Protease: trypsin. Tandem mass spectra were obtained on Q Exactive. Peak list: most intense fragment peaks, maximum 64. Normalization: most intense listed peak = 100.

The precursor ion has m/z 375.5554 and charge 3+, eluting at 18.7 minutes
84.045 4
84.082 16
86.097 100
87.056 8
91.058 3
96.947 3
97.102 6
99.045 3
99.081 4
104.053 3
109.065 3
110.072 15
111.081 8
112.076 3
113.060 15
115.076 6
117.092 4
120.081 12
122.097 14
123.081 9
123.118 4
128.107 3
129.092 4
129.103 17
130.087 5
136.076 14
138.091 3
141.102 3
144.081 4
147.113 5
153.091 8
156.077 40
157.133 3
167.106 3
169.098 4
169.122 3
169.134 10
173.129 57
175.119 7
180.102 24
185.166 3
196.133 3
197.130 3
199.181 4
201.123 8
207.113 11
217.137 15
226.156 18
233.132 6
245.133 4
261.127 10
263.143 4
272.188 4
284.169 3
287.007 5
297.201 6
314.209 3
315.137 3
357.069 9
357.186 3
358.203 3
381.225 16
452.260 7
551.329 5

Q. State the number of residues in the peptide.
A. It contains 10 residues.

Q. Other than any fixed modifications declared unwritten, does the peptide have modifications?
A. Yes - oxidation on M4.

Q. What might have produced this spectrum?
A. SLIM[+15.9949]IVAPKH
Certainty: 0.99

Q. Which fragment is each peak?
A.
156.08	y1
284.17	y2
381.23	y3
452.26	y4
551.33	y5
201.12	b2
314.21	b3
173.13	a2
141.10	int. AP-CO
169.10	int. AP
226.16	int. PK
233.13	int. IM[+15.9949]-CO
261.13	int. IM[+15.9949]
84.08	imm. K-NH3
86.10	imm. L/I
104.05	imm. M
110.07	imm. H

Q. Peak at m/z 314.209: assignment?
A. Peak m/z 314.209 -> b3: the first 3 residues (SLI), charge 1+.

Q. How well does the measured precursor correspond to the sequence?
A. The theoretical value, m/z 375.5547, yields a relative error of +1.8 ppm.